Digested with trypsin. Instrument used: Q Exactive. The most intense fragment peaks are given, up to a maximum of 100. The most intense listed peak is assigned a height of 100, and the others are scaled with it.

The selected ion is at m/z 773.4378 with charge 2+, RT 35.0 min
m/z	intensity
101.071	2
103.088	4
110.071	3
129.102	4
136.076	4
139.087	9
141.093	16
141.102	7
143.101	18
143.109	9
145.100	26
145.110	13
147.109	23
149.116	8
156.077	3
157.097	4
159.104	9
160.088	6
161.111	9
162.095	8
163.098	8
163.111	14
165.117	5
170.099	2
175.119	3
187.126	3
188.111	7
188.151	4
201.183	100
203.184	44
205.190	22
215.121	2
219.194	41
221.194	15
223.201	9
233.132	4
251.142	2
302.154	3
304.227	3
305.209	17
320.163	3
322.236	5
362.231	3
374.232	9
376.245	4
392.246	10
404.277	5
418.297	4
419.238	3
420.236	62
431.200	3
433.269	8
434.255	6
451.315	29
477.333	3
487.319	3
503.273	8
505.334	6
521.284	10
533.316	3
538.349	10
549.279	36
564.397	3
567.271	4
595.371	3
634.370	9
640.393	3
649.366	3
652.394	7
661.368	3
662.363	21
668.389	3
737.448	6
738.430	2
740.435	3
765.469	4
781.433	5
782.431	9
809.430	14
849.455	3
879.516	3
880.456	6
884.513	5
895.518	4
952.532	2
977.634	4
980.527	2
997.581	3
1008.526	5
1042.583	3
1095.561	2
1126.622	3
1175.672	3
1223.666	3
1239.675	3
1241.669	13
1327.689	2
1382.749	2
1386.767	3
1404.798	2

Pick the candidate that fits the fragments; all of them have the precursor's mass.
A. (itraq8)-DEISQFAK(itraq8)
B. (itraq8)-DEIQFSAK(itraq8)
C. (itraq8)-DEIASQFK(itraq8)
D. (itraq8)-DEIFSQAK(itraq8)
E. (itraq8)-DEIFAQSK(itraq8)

Answer: E
Totals of matched b and y ions: 8 for A, 8 for B, 8 for C, 10 for D and 13 for E.

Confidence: firm
Peaks accounted for:
420.236  b(1)+
549.279  b(2)+
451.315  y(1)+
662.363  b(3)+
305.209  whole tag
809.430  b(4)+
521.284  a(2)+
538.349  y(2)+
392.246  a(1)+
634.370  a(3)+
737.448  y(4)+
434.255  y(5)-NH3++
880.456  b(5)+
1008.526  b(6)+
781.433  a(4)+
884.513  y(5)+
1126.622  y(7)+
649.366  y(3)-NH3+
997.581  y(6)+
1095.561  b(7)+
101.071  imm. Q
980.527  a(6)+
Looks chimeric with: (itraq8)-SLYNLGGSK(itraq8)/2 at m/z 773.96, with y(3)+ 595.371, y(4)+ 652.394, b(3)+ 668.389, y(5)+ 765.469, b(4)+ 782.431, y(6)+ 879.516, b(5)+ 895.518, b(6)+ 952.532, y(7)+ 1042.583